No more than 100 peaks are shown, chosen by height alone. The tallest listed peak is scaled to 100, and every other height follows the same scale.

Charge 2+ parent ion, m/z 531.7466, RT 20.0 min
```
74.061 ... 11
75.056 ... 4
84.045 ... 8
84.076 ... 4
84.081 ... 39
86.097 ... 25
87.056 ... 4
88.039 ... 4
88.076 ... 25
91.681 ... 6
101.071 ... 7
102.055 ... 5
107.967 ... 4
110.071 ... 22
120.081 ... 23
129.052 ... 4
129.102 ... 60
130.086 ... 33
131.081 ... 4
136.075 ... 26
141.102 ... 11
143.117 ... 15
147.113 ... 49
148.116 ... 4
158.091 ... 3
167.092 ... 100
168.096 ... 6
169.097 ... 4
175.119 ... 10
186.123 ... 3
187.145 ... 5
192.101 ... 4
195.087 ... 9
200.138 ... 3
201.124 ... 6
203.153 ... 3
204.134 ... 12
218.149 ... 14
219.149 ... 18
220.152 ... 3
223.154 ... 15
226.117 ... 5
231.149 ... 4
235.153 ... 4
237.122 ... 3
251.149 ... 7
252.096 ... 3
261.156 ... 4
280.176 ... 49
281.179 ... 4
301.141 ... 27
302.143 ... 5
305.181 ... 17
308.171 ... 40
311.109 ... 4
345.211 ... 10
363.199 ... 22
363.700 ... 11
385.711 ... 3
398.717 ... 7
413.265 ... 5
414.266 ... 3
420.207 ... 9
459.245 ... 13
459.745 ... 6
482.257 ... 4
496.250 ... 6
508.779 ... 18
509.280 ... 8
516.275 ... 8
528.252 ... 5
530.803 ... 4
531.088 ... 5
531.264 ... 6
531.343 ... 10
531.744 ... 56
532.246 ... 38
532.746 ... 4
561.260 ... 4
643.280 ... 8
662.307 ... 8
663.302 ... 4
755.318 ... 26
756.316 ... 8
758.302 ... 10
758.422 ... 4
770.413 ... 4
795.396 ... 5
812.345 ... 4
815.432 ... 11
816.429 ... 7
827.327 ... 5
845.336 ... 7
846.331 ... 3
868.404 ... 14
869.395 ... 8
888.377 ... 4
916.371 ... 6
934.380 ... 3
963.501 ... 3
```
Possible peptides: {"(+57.02)-HIGYDDSAK": 0.50, "H(+57.02)IGYDDSAK": 0.25}
Too few site-determining ions to place the modification firmly.
Neutral mass: 1061.479 Da
Identified fragments (first sequence):
- 84.081: immonium K-NH3
- 86.097: immonium L/I
- 88.039: immonium D
- 110.071: immonium H
- 129.102: y1-H2O
- 130.086: y1-NH3
- 136.075: immonium Y
- 147.113: y1
- 148.116: y1 13C
- 167.092: a1
- 168.096: a1 13C
- 195.087: b1
- 200.138: y2-H2O
- 201.124: y2-NH3
- 218.149: y2
- 280.176: a2
- 281.179: a2 13C
- 305.181: y3
- 308.171: b2
- 420.207: y4
- 528.252: b4
- 531.744: precursor²⁺
- 532.246: precursor²⁺ 13C
- 532.746: precursor²⁺ 13C2
- 643.280: b5
- 755.318: y7
- 756.316: y7 13C
- 758.302: b6
- 827.327: b7-H2O
- 845.336: b7
- 868.404: y8
- 888.377: a8
- 916.371: b8

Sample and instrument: Runs compare knockout and wild-type samples across two acquisition batches. The later batch pairs liver and lung samples from individual knockout and wild-type animals; the earlier batch splits samples into H and L groups. Sample details: material: liver. Enzyme: trypsin. Fragmentation mode: HCD.